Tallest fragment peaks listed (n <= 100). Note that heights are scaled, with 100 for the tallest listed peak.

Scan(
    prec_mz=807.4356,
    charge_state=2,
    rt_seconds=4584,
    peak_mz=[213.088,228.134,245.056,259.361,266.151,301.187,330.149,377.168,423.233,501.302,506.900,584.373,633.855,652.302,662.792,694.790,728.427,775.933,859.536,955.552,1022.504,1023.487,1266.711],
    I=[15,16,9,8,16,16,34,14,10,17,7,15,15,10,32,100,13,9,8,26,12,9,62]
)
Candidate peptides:
1. ISM(+15.99)PDVNLNLK(+72.02)GPK	0.40
Interpreted peaks: y3 301.187; y4 501.302; y6 728.427; y8 955.552; y11 1266.711; y11²⁺ 633.855; b3-H2O 330.149

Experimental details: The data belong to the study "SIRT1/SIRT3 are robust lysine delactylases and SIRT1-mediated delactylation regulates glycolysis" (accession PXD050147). This sample is of Homo sapiens origin. Conditions of this sample: strain: HepG2; material: cells; health: hepatoblastoma; genotype: SIRT1 knockout; extract: lysine lactylation peptide enrichment (pan anti-Kla). Cleaved with trypsin. Measured on Q Exactive HF (HCD).